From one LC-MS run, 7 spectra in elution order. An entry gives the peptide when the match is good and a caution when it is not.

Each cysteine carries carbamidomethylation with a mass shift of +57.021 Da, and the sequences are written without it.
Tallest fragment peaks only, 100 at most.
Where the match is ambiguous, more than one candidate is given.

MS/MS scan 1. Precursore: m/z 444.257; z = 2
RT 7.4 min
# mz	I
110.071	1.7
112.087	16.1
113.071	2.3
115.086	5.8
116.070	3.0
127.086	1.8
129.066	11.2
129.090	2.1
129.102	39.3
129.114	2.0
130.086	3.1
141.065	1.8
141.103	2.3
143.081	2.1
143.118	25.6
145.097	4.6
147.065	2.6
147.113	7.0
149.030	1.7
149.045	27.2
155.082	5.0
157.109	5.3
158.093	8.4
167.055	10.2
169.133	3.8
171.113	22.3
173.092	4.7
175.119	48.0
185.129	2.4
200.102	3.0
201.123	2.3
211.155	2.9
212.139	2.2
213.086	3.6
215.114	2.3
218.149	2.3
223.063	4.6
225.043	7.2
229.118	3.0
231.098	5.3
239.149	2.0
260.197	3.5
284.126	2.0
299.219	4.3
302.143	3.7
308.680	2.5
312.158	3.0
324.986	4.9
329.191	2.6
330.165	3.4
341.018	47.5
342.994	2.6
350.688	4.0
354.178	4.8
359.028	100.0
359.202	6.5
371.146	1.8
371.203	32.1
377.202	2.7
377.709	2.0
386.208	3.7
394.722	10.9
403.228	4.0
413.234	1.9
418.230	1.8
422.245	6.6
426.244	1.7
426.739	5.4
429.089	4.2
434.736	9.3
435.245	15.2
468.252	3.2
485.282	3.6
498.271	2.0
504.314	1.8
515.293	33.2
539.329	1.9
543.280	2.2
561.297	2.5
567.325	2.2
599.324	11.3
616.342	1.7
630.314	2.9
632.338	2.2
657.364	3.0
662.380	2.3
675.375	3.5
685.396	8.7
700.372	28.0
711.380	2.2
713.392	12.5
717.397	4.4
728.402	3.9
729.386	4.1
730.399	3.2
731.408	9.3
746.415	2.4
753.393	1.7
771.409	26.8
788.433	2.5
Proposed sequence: RVDPVSGR at M+2, probability 0.90
Chemical formula: C36H64N14O12
Explained intensity: 23%
Bonds covered: 6 of 7
Peak annotations:
175.119 y1
515.293 y5
630.314 y6
729.386 y7
371.203 b3
468.252 b4
567.325 b5
711.380 b7
157.109 y1-H2O
158.093 y1-NH3
215.114 y2-NH3
302.143 y3-NH3
498.271 y5-NH3
239.149 b2-NH3
354.178 b3-NH3
129.114 a1
539.329 a5
434.736 p-NH3++
112.087 imm R-NH3

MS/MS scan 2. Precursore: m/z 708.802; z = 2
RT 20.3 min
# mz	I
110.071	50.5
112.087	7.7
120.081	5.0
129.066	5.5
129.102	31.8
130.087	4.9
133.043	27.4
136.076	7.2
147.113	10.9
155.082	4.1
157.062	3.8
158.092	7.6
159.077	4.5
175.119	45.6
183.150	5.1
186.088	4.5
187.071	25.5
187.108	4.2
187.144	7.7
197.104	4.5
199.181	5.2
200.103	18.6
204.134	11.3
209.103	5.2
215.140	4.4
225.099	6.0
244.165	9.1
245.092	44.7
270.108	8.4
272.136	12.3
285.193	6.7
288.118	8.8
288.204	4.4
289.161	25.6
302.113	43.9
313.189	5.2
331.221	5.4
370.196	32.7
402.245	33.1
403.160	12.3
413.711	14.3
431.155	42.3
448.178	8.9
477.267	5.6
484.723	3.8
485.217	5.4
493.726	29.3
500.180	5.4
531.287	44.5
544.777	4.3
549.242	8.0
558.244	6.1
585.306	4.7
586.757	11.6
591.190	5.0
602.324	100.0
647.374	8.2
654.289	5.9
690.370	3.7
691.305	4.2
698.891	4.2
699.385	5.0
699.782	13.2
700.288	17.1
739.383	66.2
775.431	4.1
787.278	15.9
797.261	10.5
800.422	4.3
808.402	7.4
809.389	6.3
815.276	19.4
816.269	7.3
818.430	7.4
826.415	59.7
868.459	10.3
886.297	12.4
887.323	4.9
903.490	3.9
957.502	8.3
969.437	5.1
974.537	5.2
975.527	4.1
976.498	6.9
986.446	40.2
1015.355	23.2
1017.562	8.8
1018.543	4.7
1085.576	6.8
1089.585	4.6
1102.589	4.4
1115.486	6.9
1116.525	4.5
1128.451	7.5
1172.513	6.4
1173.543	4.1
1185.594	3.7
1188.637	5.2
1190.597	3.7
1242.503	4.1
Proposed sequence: FN(-17.03)GECSHAEINR, probability 0.75
Peak annotations:
175.119 y1
289.161 y2
402.245 y3
531.287 y4
602.324 y5
739.383 y6
370.196 y6++
826.415 y7
413.711 y7++
986.446 y8
493.726 y8++
1115.486 y9
558.244 y9++
1172.513 y10
586.757 y10++
245.092 b2
302.113 b3
431.155 b4
591.190 b5
815.276 b7
1015.355 b9
158.092 y1-NH3
272.136 y2-NH3
808.402 y7-H2O
809.389 y7-NH3
484.723 y8-H2O++
485.217 y8-NH3++
549.242 y9-H2O++
797.261 b7-H2O
403.160 a4
787.278 a7
700.288 p-NH3++
159.077 internal GE-CO
187.071 internal GE
197.104 internal SH-CO
209.103 internal HA
225.099 internal SH
110.071 imm H
112.087 imm R-NH3
120.081 imm F
133.043 imm C(cam)

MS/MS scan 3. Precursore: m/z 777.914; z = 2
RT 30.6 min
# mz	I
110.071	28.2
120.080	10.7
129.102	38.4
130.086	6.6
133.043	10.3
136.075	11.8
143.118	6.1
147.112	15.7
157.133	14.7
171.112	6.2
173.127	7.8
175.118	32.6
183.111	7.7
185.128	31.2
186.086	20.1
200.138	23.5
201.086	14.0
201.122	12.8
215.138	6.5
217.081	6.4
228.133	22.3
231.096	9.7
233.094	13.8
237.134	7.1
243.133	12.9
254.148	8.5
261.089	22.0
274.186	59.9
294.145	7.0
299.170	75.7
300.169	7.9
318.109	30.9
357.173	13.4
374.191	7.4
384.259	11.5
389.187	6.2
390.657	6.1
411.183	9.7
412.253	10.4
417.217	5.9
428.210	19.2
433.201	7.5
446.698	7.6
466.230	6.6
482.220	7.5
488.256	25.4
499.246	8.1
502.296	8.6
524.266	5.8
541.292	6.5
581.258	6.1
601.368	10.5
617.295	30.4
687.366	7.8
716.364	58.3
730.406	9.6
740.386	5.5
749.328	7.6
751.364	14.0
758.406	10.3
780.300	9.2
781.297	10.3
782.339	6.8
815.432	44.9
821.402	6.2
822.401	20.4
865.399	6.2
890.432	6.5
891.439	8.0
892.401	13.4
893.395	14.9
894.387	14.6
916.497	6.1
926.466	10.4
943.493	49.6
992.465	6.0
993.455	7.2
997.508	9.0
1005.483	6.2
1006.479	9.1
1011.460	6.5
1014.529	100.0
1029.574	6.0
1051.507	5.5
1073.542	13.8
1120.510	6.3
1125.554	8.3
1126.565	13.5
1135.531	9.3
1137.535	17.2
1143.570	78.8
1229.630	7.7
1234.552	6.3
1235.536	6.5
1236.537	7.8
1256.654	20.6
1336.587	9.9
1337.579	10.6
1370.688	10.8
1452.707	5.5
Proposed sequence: IANLEAQLAE(+14.02)AQNR, probability 0.40
Peak annotations:
175.118 y1
417.217 y3
488.256 y4
815.432 y7
943.493 y8
1014.529 y9
1143.570 y10
1256.654 y11
1370.688 y12
185.128 b2
299.170 b3
412.253 b4
541.292 b5
740.386 b7
926.466 y8-NH3
997.508 y9-NH3
1125.554 y10-H2O
524.266 b5-NH3
157.133 a2
384.259 a4
357.173 internal NLE
428.210 internal ANLE

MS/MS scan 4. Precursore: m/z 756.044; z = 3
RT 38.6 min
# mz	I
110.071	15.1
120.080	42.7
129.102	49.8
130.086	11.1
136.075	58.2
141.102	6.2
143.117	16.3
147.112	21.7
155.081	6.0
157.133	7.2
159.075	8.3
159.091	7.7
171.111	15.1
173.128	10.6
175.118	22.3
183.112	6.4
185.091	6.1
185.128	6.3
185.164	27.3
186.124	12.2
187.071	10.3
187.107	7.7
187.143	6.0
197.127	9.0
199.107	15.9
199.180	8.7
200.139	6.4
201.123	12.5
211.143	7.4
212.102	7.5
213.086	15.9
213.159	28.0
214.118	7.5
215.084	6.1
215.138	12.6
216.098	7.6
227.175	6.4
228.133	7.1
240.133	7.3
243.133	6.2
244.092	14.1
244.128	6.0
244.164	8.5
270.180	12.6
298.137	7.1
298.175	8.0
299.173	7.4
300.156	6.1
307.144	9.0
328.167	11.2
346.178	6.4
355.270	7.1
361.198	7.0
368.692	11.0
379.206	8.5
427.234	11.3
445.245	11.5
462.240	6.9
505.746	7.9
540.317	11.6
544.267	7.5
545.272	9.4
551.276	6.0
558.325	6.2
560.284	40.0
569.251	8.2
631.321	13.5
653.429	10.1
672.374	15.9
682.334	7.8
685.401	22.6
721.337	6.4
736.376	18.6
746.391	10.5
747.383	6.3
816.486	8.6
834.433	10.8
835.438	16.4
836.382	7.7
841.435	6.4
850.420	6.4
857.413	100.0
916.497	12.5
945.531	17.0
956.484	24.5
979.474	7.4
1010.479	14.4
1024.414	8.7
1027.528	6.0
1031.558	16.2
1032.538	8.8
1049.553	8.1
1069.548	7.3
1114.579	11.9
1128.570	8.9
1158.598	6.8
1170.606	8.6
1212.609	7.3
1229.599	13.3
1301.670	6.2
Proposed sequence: KLIGGALYEPDEENPM(+15.99)LGFR at M+1, probability 0.90
Chemical formula: C101H157N25O32S
Explained intensity: 18%
Bonds covered: 8 of 19
Peak annotations:
175.118 y1
379.206 y3
736.376 y6
368.692 y6++
850.420 y7
355.270 b3
653.429 b7
816.486 b8
945.531 b9
361.198 y3-H2O
672.374 y6-CH4SO
120.080 imm F
136.075 imm Y

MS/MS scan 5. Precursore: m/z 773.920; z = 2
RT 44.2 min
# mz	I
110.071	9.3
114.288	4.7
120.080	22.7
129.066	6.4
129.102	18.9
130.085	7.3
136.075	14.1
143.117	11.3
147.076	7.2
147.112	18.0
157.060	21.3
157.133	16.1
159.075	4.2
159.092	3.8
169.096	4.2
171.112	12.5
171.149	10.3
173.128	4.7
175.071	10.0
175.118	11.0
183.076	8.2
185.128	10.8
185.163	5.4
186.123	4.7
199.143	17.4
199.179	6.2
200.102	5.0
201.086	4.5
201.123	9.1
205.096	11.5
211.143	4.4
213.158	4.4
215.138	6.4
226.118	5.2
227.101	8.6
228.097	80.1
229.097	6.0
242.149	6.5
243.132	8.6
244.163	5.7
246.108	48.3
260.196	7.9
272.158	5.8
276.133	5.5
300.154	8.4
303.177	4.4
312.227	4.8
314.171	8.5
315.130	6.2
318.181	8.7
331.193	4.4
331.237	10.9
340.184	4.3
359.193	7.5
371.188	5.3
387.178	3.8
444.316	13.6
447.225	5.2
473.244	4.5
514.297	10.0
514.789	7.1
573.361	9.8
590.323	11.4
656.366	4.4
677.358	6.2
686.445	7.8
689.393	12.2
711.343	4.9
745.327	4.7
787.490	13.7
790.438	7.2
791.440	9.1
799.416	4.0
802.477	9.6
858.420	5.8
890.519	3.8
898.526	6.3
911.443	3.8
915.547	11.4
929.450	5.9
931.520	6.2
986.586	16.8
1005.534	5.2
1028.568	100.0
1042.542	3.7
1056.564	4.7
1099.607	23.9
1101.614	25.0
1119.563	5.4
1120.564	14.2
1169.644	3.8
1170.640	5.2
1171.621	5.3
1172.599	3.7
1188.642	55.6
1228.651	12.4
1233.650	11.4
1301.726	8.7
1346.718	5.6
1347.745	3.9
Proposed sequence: FGLEAPEIVTSVAGR at M+1, probability 0.99
Chemical formula: C69H112N18O22
Explained intensity: 25%
Bonds covered: 10 of 14
Peak annotations:
175.118 y1
303.177 y3
590.323 y6
689.393 y7
802.477 y8
931.520 y9
1028.568 y10
514.789 y10++
1099.607 y11
1228.651 y12
205.096 b2
318.181 b3
447.225 b4
300.154 internal GLE
314.171 internal LEA
340.184 internal PEI
359.193 internal TSVA
120.080 imm F

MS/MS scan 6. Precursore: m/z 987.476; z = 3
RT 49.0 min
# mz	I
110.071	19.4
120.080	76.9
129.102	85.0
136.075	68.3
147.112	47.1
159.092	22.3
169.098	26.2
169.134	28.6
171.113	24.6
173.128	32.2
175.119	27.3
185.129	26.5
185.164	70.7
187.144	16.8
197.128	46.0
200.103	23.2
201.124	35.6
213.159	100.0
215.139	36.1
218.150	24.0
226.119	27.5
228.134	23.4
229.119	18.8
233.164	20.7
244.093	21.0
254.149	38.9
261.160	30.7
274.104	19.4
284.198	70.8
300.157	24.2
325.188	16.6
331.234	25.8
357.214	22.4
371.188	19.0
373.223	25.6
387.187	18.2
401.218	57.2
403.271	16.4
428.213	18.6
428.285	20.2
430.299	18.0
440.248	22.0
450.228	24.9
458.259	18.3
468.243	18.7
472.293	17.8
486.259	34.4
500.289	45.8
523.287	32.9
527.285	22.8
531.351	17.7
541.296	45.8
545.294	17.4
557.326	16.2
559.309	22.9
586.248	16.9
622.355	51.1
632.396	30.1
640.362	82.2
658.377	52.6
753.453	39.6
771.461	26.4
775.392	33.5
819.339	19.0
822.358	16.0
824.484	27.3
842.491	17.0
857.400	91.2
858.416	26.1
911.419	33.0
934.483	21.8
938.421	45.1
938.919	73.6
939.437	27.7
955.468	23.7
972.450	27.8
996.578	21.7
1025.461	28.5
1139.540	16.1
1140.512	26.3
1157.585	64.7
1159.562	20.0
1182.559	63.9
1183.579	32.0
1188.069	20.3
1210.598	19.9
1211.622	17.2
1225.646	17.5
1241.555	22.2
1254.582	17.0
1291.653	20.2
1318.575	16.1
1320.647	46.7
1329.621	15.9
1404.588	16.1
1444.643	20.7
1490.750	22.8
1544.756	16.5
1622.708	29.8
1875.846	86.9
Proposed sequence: VLASDVPVGFVPGVAFYTDNPEVNHCR at M+1, probability 0.90
Chemical formula: C133H199N35O40S
Explained intensity: 34%
Bonds covered: 12 of 26
Peak annotations:
175.119 y1
586.248 y4
911.419 y7
1025.461 y8
1404.588 y11
1622.708 y13
1875.846 y16
938.421 y16++
1139.540 y20++
1188.069 y21++
213.159 b2
284.198 b3
486.259 b5
1329.621 y24-H2O++
468.243 b5-H2O
185.164 a2
458.259 a5
228.134 internal GVA
254.149 internal PVG
274.104 internal ASD
325.188 internal PGVA
387.187 internal LASD
401.218 internal PVGF
500.289 internal PVGFV
110.071 imm H
120.080 imm F
136.075 imm Y
938.919 y16++ isotope

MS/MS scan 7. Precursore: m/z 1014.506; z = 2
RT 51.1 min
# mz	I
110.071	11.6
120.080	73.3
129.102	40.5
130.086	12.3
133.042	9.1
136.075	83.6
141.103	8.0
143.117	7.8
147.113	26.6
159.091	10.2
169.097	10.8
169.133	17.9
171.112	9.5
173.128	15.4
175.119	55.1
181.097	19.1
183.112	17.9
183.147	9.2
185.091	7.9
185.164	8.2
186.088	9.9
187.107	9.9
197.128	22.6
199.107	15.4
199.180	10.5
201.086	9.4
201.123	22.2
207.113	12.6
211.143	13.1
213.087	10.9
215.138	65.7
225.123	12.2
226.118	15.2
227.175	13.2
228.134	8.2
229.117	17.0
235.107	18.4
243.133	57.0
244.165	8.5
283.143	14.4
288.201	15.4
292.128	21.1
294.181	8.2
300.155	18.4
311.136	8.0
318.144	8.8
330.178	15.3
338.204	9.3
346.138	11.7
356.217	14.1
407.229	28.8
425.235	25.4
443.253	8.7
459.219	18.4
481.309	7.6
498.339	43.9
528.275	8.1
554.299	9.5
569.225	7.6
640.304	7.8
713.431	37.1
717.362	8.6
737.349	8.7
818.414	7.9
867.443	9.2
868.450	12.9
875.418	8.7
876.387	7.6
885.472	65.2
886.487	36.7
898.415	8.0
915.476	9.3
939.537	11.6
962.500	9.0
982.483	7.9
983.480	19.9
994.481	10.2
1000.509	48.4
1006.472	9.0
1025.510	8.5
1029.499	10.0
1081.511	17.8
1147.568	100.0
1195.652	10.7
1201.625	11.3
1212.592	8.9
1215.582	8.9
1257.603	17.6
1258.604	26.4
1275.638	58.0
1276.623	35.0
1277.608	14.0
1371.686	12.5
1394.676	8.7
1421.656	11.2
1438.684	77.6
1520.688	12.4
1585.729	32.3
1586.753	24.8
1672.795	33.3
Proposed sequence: no reliable match

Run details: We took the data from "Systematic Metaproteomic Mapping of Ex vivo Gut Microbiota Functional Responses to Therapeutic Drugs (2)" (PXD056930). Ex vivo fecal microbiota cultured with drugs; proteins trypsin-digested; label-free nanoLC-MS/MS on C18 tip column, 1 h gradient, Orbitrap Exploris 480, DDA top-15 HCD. Conditions of this sample: organism: human gut metagenome; material: feces (ex vivo cultured gut microbiota). The protease here was trypsin. Instrument = Orbitrap Exploris 480; fragmentation = HCD.